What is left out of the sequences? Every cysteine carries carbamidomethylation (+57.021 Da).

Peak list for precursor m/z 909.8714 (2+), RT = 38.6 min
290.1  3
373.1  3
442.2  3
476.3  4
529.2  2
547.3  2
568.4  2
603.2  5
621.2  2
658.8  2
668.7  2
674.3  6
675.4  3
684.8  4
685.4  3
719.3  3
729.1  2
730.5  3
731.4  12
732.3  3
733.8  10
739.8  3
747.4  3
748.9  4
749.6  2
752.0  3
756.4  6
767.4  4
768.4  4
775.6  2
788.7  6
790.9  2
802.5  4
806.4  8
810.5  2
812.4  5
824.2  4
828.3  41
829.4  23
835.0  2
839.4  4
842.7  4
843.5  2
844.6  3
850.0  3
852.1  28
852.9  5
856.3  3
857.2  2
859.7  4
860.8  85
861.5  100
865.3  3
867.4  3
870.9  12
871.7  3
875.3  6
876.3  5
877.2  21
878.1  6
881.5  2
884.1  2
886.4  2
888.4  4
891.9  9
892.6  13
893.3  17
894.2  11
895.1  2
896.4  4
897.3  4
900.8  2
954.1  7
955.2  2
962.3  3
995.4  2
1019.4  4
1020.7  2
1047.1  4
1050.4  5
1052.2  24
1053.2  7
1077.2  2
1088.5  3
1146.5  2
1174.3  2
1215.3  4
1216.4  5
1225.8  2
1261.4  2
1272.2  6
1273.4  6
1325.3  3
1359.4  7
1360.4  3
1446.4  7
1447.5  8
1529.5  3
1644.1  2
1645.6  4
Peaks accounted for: {"860.8": "precursor-H3PO4++", "828.3": "y7", "1052.2": "y9", "829.4": "y7 isotope", "893.3": "b10-H3PO4", "731.4": "y6", "894.2": "b10-H3PO4 isotope", "806.4": "b9-H2O", "1447.5": "y13 isotope", "1446.4": "y13", "1359.4": "y12", "1053.2": "y9 isotope", "674.3": "y5", "476.3": "y3", "767.4": "b8", "824.2": "b9", "1215.3": "y10", "1529.5": "b15", "1360.4": "y12 isotope", "675.4": "y5 isotope", "373.1": "b4", "442.2": "b5-H2O", "732.3": "y6 isotope", "290.1": "y2", "995.4": "y8", "529.2": "b6-H2O", "547.3": "b6", "1261.4": "y12-H3PO4"}
Sequence: SGVESSGYGS[Phospho]PGPTWDR
Match confidence: 0.99
Modified residues: phosphorylation on S10; Formula: C74H108N21O31P; Calculated mass: 1817.7258 Da; Matched intensity: 42%; Backbone bonds with an ion: 11 of 16; Measured neutral mass: 1817.728 Da; Specificity: one end was not made by the enzyme; Order not fixed by the main ion series: S1-E4, P13-T14, D16-R17

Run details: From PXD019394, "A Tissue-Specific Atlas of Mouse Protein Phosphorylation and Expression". Source species: Mus musculus. Tissue protein extracts separated by SDS-PAGE (65 µg), gel slices digested in-gel with trypsin; phosphopeptides enriched by SCX fractionation and IMAC; LC-MS/MS on LTQ-Velos-Orbitrap. The digest was prepared with trypsin. Fragmentation mode: CID. Fragment tolerance: 0.5 m/z.